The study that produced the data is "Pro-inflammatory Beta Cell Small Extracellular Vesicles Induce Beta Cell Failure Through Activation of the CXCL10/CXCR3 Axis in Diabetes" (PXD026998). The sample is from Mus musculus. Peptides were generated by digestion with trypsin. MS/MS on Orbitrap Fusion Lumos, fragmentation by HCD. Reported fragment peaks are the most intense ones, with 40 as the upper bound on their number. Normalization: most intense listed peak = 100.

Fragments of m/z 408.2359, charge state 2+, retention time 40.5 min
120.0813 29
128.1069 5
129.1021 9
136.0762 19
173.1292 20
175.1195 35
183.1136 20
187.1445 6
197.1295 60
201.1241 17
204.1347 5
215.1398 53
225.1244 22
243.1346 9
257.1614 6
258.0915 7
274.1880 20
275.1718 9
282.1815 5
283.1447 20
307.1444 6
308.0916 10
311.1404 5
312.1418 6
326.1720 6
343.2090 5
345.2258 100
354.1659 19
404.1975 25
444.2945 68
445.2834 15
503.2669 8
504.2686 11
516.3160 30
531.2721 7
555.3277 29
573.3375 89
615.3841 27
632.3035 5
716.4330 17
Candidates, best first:
#1 ELEVAVR (prob. 99%)
Modified residues: none
Monoisotopic mass: 814.4549 Da
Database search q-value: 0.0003
From protein: Plasma alpha-L-fucosidase (Fuca2, Q99KR8)
Protein's organism: Mus musculus
Measured neutral mass: 814.457 Da
Annotation:
- y1, 175.1195
- a2, 215.1398
- b2-18, 225.1244
- b2, 243.1346
- y2-17, 257.1614
- y2, 274.1880
- y3, 345.2258
- b3-18, 354.1659
- y4, 444.2945
- y5-18, 555.3277
- y5, 573.3375